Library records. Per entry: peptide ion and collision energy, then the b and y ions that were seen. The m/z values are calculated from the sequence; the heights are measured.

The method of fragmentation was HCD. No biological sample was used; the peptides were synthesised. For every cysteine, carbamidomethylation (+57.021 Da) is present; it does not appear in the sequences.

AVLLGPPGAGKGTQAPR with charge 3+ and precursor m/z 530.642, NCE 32
171.11 [71] "b2"; 172.11 [17] "y3++"; 175.12 [100] "y1"; 236.14 [1] "y4++"; 272.17 [23] "y2"
284.20 [33] "b3"; 343.21 [23] "y3"; 397.28 [1] "b4"; 443.25 [56] "y9++"; 454.30 [11] "b5"
509.81 [3] "b12++"; 520.29 [35] "y11++"; 568.81 [61] "y12++"; 572.32 [5] "y5"; 597.32 [72] "y13++"
629.34 [9] "y6"; 653.86 [50] "y14++"; 708.40 [12] "b16++"; 710.41 [9] "y15++"; 814.45 [15] "y8"
942.51 [9] "y10"; 1039.56 [27] "y11"

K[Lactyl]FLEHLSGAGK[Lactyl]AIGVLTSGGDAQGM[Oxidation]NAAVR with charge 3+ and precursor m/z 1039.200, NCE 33
175.12 [65] "y1"; 274.19 [28] "y2"; 345.22 [41] "y3"; 348.19 [22] "b2"; 416.26 [18] "y4"
461.28 [19] "b3"; 530.30 [26] "y5"; 590.32 [11] "b4"; 656.85 [100] "b11++"; 675.81 [6] "y14++"
692.37 [85] "b12++"; 727.38 [48] "b5"; 734.36 [68] "y7"; 748.91 [19] "b13++"; 777.42 [37] "b14++"
840.46 [49] "b6"; 862.42 [39] "y8"; 927.49 [34] "b7"; 933.46 [46] "y9"; 984.51 [40] "b8"
1048.48 [13] "y10"; 1055.55 [76] "b9"; 1105.51 [37] "y11"; 1112.57 [66] "b10"; 1162.53 [84] "y12"
1249.56 [78] "y13"; 1312.69 [71] "b11"; 1350.61 [88] "y14"; 1383.73 [93] "b12"; 1384.70 [76] "y28++"
1463.69 [46] "y15"; 1496.81 [44] "b13"; 1553.83 [26] "b14"; 1562.76 [8] "y16"; 1619.78 [18] "y17"
1652.90 [21] "b15"

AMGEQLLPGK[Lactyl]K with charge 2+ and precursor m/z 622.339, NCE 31
147.11 [50] "y1"; 203.08 [37] "b2"; 260.11 [8] "b3"; 347.23 [13] "y2"; 364.24 [2] "y6++"
389.15 [1] "b4"; 404.25 [9] "y3"; 428.27 [1] "y7++"; 492.79 [2] "y8++"; 501.30 [100] "y4"
517.21 [8] "b5"; 549.29 [4] "b10++"; 614.39 [35] "y5"; 630.29 [5] "b6"; 727.47 [10] "y6"
840.43 [4] "b8"; 855.53 [11] "y7"; 897.45 [2] "b9"; 984.57 [7] "y8"; 1041.59 [18] "y9"

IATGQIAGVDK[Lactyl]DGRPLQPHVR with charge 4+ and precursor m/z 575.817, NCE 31
175.12 [18] "y1"; 185.13 [53] "b2"; 206.13 [4] "y3++"; 254.65 [6] "y4++"; 274.19 [1] "y2"
286.18 [9] "b3"; 318.68 [1] "y5++"; 343.20 [4] "b4"; 353.88 [2] "y9+++"; 392.22 [1] "y10+++"
411.25 [2] "y3"; 458.92 [4] "y11+++"; 471.26 [25] "b5"; 485.59 [1] "b14+++"; 497.27 [20] "y12+++"
501.80 [1] "y8++"; 508.30 [27] "y4"; 530.31 [57] "y9++"; 549.30 [9] "y14+++"; 572.98 [13] "y15+++"
584.34 [9] "b6"; 587.83 [44] "y10++"; 610.67 [5] "y16+++"; 636.36 [2] "y5"; 653.36 [1] "y17+++"
676.36 [1] "b19+++"; 687.88 [39] "y11++"; 706.05 [1] "y19+++"; 709.38 [1] "b20+++"; 712.40 [5] "b8"
745.40 [73] "y12++"; 749.44 [1] "y6"; 794.93 [14] "y13++"; 823.44 [100] "y14++"; 832.95 [1] "b16++"
846.49 [7] "y7"; 858.96 [89] "y15++"; 915.50 [25] "y16++"; 926.49 [1] "b10"; 945.51 [1] "b18++"
979.53 [1] "y17++"; 1008.04 [2] "y18++"; 1059.62 [1] "y9"

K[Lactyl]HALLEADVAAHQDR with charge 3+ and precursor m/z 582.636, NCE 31
175.12 [48] "y1"; 261.66 [3] "b4++"; 278.14 [36] "y4++"; 290.15 [18] "y2"; 313.65 [20] "y5++"
338.18 [91] "b2"; 349.17 [34] "y6++"; 382.72 [16] "b6++"; 398.71 [25] "y7++"; 409.22 [40] "b3"
418.20 [50] "y3"; 456.22 [16] "y8++"; 475.75 [22] "b8++"; 491.74 [11] "y9++"; 522.30 [26] "b4"
555.26 [75] "y4"; 556.26 [26] "y10++"; 596.32 [1] "b11++"; 612.80 [20] "y11++"; 626.30 [68] "y5"
635.39 [44] "b5"; 664.85 [1] "b12++"; 669.34 [15] "y12++"; 697.34 [87] "y6"; 704.86 [38] "y13++"
764.43 [36] "b6"; 773.39 [13] "y14++"; 796.41 [17] "y7"; 911.43 [17] "y8"; 950.49 [100] "b8"
982.47 [31] "y9"; 1049.56 [22] "b9"; 1111.51 [11] "y10"; 1120.60 [4] "b10"; 1191.64 [4] "b11"
1224.60 [5] "y11"; 1337.68 [2] "y12"; 1408.72 [1] "y13"

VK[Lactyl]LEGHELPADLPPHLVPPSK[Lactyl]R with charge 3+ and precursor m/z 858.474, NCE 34
175.12 [28] "y1"; 300.19 [22] "b2"; 375.24 [4] "y2"; 413.28 [7] "b3"; 489.77 [3] "b8++"
503.30 [8] "y8++"; 551.82 [6] "y9++"; 559.32 [5] "y4"; 600.35 [60] "y10++"; 631.32 [17] "b11++"
656.37 [100] "y5"; 656.89 [9] "y11++"; 736.39 [8] "b13++"; 736.40 [8] "b6"; 755.44 [40] "y6"
798.45 [13] "y14++"; 853.45 [7] "b15++"; 865.44 [25] "b7"; 868.53 [31] "y7"; 909.99 [5] "b16++"
959.53 [5] "b17++"; 978.53 [40] "b8"; 1005.58 [14] "y8"; 1102.64 [45] "y9"; 1199.69 [24] "y10"
1261.64 [38] "b11"; 1312.77 [5] "y11"; 1374.73 [30] "b12"; 1595.89 [7] "y14"

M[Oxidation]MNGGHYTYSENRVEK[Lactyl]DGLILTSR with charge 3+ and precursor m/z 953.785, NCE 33
175.12 [33] "y1"; 262.15 [4] "y2"; 279.08 [16] "b2"; 363.20 [6] "y3"; 393.13 [7] "b3"
476.28 [10] "y4"; 507.17 [5] "b5"; 644.23 [13] "b6"; 702.45 [5] "y6"; 759.47 [65] "y7"
779.31 [5] "b13++"; 786.94 [47] "y13++"; 851.46 [11] "y14++"; 874.50 [6] "y8"; 894.98 [45] "y15++"
976.51 [42] "y16++"; 1027.03 [83] "y17++"; 1050.94 [7] "b17++"; 1074.62 [14] "y9"; 1108.56 [100] "y18++"
1135.99 [8] "b19++"; 1177.09 [33] "y19++"; 1203.66 [13] "y10"; 1205.60 [23] "y20++"; 1234.11 [47] "y21++"
1291.14 [42] "y22++"; 1302.73 [8] "y11"